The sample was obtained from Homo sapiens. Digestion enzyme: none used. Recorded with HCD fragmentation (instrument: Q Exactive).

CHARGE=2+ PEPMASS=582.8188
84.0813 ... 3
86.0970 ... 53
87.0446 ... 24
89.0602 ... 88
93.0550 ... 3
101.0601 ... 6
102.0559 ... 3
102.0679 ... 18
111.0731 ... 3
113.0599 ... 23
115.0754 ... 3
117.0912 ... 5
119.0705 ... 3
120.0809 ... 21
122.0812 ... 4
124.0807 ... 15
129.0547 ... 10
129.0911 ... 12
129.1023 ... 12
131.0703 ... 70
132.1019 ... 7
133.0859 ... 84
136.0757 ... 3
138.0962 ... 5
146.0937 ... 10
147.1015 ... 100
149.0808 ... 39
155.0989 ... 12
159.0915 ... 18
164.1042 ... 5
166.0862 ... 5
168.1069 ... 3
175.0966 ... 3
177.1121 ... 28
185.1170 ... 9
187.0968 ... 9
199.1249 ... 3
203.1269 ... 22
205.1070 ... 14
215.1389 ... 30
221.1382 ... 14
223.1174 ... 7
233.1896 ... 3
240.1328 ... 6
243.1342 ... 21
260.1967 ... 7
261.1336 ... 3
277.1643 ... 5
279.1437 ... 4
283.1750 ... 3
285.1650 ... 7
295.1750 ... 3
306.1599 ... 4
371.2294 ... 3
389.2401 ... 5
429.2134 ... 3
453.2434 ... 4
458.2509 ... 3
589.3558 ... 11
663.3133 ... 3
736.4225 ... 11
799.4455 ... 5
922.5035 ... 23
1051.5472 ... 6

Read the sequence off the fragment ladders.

The precursor, m/z 582.8188 with charge state 2+, has neutral mass 1163.623 Da.

y ions in order from the C-terminus, measured from water plus a proton (19.018):
y1 132.1019: +113.0841 = L/I
y2 260.1967: +128.0948 = K
y3 389.2401: +129.0434 = E
y5 589.3558: +200.1157 = a gap, perhaps L/I + S, or T + V
y6 736.4225: +147.0667 = F
y7 922.5035: +186.0810 = W
y8 1051.5472: +129.0437 = E
Subtracting the last y ion from MH+: 113.08 = L/I

With a proton (1.007) as the starting point, the b ladder from the N-terminus reads:
b2 243.1342: +242.1269 = a gap, perhaps E + L/I, or K + N
b3 429.2134: +186.0792 = W
b5 663.3133: +234.0999 = a gap, perhaps A + Y, or F + S, or H + P

Given the precursor mass, the b ion at 663.3133 and the y ion at 589.3558 break bonds that are 87.03 apart: S
Given the precursor mass, the b ion at 663.3133 and the y ion at 389.2401 break bonds that are 113.08 apart: L/I

The peptide matched here is IEWFSIEKL; its mass is calculated as 1163.623 Da. The mass differences alone cannot distinguish L from I.

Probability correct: 99%
Peak identities:
* 132.1019 = y1
* 260.1967 = y2
* 389.2401 = y3
* 589.3558 = y5
* 736.4225 = y6
* 922.5035 = y7
* 1051.5472 = y8
* 243.1342 = b2
* 429.2134 = b3
* 663.3133 = b5
* 371.2294 = y3-H2O
* 453.2434 = y7-NH3^2
* 215.1389 = a2
* 84.0813 = Imm-K-NH3
* 86.0970 = Imm-L/I
* 102.0559 = Imm-E
* 120.0809 = Imm-F
* 159.0915 = Imm-W